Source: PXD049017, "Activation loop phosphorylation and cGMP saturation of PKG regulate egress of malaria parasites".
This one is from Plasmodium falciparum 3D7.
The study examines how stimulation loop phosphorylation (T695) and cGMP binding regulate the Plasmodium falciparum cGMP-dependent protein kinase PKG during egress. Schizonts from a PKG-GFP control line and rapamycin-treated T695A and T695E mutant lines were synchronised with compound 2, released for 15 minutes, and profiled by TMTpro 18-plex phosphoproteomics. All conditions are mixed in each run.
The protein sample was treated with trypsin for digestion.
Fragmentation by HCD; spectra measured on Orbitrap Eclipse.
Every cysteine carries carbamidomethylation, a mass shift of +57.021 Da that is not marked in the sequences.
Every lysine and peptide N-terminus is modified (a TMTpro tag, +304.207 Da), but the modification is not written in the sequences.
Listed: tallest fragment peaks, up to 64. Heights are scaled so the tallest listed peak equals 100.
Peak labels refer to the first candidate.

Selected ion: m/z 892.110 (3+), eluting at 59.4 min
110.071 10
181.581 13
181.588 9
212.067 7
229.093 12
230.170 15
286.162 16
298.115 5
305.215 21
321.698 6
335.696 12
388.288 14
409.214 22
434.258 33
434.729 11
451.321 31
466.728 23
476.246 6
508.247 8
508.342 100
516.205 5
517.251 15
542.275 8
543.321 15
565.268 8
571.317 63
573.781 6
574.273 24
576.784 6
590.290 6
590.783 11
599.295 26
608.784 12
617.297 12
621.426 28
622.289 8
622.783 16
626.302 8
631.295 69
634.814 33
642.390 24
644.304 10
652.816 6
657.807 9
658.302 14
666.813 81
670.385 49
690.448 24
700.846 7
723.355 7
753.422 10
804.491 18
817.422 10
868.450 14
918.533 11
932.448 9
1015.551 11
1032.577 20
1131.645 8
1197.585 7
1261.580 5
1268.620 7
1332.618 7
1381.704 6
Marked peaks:
- 451.321: y_1
- 508.342: y_2
- 621.426: y_3
- 434.258: b_1
- 571.317: b_2
- 286.162: b_2(2+)
- 670.385: b_3
- 335.696: b_3(2+)
- 817.422: b_4
- 409.214: b_4(2+)
- 932.448: b_5
- 466.728: b_5(2+)
- 517.251: b_6(2+)
- 574.273: b_7(2+)
- 1261.580: b_8
- 631.295: b_8(2+)
- 1332.618: b_9
- 666.813: b_9(2+)
- 723.355: b_10(2+)
- 690.448: y_4-98
- 804.491: y_5-98
- 918.533: y_6-98
- 1032.577: y_7-98
- 1131.645: y_8-98
- 753.422: b_4-64
- 868.450: b_5-64
- 508.247: b_6-18(2+)
- 565.268: b_7-18(2+)
- 1197.585: b_8-64
- 622.289: b_8-18(2+)
- 622.783: b_8-17(2+)
- 1268.620: b_9-64
- 657.807: b_9-18(2+)
- 658.302: b_9-17(2+)
- 1381.704: b_10-64
- 543.321: a_2
- 642.390: a_3
- 229.093: internal NN
- 110.071: immonium H
- 305.215: intact tag
Peptide candidates: {"EHVM[Oxidation]DTNNALVNNNS[Phospho]LGK": "99%"}
Monoisotopic mass: 2673.3079 Da
Share of listed intensity explained: 77%
Bonds covered: 13 of 17
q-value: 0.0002